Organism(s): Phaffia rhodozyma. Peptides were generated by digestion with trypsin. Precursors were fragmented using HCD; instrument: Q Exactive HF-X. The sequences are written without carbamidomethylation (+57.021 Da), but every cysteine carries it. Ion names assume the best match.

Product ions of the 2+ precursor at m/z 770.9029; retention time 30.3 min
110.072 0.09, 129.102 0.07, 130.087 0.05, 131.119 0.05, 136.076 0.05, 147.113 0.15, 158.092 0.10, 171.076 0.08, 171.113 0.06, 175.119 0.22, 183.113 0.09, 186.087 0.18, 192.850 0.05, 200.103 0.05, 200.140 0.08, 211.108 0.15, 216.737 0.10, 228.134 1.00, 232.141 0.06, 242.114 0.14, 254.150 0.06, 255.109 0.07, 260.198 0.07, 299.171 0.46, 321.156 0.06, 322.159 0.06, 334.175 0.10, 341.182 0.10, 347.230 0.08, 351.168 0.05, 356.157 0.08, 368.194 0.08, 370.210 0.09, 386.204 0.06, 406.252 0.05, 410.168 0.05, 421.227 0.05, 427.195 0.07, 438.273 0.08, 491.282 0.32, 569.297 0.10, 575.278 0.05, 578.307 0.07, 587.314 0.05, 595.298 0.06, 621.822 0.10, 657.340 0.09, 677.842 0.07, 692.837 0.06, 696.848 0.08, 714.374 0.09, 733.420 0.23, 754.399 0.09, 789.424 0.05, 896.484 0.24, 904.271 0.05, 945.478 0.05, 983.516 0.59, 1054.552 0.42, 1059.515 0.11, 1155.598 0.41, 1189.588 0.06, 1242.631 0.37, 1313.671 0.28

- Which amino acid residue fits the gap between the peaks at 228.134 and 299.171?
  A gap of 71.037 fits alanine (A), residue mass 71.037.

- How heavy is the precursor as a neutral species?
  With 1.00728 as the proton mass, (m/z − 1.00728) × 2 = 1539.791 Da.

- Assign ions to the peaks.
    129.102 y1-H2O+
  130.087 y1-NH3+
  136.076 imm. Y
  147.113 y1+
  158.092 NA-CO internal
  186.087 NA internal
  200.140 a2+
  211.108 b2-NH3+
  228.134 b2+
  260.198 y2+
  299.171 b3+
  347.230 y3+
  368.194 b4-H2O+
  386.204 b4+
  491.282 y5+
  569.297 y10-H2O++
  578.307 y10++
  621.822 y11++
  657.340 y12++
  733.420 y6+
  896.484 y7+
  983.516 y8+
  1054.552 y9+
  1155.598 y10+
  1242.631 y11+
  1313.671 y12+

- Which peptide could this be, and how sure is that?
  INASTASYK(+114.04)GSSIK
How sure: 99%

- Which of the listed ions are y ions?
  y1, y2, y3, y5, y6, y7, y8, y9, y10, y11 and y12.